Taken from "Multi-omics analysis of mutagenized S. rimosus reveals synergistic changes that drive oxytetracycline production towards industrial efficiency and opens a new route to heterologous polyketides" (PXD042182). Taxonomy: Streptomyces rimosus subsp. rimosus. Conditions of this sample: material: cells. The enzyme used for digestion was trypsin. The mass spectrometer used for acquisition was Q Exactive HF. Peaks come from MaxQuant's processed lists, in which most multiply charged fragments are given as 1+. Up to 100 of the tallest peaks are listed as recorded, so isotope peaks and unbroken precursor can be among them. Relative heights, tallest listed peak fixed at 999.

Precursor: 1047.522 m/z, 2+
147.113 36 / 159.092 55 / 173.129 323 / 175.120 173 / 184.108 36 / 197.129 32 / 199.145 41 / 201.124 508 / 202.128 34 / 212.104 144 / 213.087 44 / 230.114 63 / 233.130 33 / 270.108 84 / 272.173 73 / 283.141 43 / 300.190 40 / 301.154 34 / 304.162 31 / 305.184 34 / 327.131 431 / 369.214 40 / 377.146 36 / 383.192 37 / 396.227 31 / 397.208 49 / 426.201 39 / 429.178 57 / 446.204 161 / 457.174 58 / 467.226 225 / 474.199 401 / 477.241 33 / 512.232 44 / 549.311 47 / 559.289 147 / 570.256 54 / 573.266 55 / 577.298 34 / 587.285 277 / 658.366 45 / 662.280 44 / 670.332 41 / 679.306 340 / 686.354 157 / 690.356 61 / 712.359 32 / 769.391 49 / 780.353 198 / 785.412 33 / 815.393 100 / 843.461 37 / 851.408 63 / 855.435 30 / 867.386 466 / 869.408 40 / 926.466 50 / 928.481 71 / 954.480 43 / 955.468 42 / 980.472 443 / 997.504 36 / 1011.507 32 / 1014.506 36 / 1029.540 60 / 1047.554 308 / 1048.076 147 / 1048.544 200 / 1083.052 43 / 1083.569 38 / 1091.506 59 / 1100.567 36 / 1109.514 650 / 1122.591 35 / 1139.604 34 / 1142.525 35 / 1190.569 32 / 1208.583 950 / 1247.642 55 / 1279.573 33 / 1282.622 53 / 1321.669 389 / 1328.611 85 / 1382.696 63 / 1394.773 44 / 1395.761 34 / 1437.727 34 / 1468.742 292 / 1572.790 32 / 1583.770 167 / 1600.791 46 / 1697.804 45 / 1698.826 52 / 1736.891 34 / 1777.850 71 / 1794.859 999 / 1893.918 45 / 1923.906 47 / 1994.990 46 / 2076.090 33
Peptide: TVVPNDFIVELSTPDYER
Confidence: 99%
Modified residues: none
Monoisotopic mass: 2093.0317 Da
Bond coverage: 15 of 17
Protein match: FHA domain-containing protein FhaA (fhaA, A0ABY3Z3S0)
Location: 52-69
Taxon: Streptomyces rimosus
Neutral mass: 2093.029 Da
Order not shown by the fragments: T1-V2, P14-D15
Labelled peaks: {"173.129": "a2", "175.120": "y1", "184.108": "int(PN-CO)", "197.129": "int(VP)", "199.145": "int(VV)", "201.124": "b2", "202.128": "b2+i", "212.104": "int(PN)", "213.087": "int(PD)", "300.190": "b3", "304.162": "y2", "327.131": "int(PND)", "377.146": "int(NDF)", "426.201": "int(VPND)", "467.226": "y3", "474.199": "int(PNDF)", "587.285": "int(PNDFI)", "662.280": "y5-NH3", "679.306": "y5", "686.354": "int(PNDFIV)", "780.353": "y6", "867.386": "y7", "980.472": "y8", "1091.506": "y9-H2O", "1109.514": "y9", "1190.569": "y10-H2O", "1208.583": "y10", "1321.669": "y11", "1468.742": "y12", "1583.770": "y13", "1697.804": "y14", "1794.859": "y15", "1893.918": "y16"}